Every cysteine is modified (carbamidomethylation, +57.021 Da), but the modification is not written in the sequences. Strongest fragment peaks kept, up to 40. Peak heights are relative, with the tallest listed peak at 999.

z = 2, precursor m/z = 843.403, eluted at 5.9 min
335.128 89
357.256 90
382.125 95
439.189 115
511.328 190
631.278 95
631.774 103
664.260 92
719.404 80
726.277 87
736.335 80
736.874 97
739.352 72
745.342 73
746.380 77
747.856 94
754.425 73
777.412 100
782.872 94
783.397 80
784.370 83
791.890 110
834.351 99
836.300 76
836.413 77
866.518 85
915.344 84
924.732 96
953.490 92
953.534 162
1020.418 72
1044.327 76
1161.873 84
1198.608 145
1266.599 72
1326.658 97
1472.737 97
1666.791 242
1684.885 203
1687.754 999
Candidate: SQSGEDESLNQPGPIK
P(correct): 0.90
Could also be: none found
PTMs: none | Formula: C69H112N20O29 | Monoisotopic mass: 1684.7904 Da | Share of listed intensity explained: 13% | Backbone bonds with an ion: 5 of 15 | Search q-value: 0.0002 | Protein match: Peroxisomal ATPase PEX1 (Pex1, Q5BL07) | Location: 1210-1225 | Protein's organism: Mus musculus | Neutral mass: 1684.791 Da | Residues whose order the peaks leave open: S1-G4, E5-E7, L9-Q11, P12-G13, P14-K16
Explained peaks:
335.128 89 none
357.256 90 y3
382.125 95 none
439.189 115 none
511.328 190 y5
631.278 95 none
631.774 103 none
664.260 92 none
719.404 80 none
726.277 87 none
736.335 80 none
736.874 97 none
739.352 72 none
745.342 73 none
746.380 77 none
747.856 94 none
754.425 73 none
777.412 100 none
782.872 94 none
783.397 80 none
784.370 83 none
791.890 110 none
834.351 99 none
836.300 76 none
836.413 77 none
866.518 85 y8
915.344 84 none
924.732 96 none
953.490 92 none
953.534 162 y9
1020.418 72 none
1044.327 76 none
1161.873 84 none
1198.608 145 none
1266.599 72 none
1326.658 97 y12
1472.737 97 none
1666.791 242 none
1684.885 203 none
1687.754 999 none

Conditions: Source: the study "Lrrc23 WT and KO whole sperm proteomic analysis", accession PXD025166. organism=Mus musculus. Sample details: material: sperm; genotype: wild type; extract: urea lysate, trypsin digest. Enzyme: trypsin. The instrument was timsTOF Pro.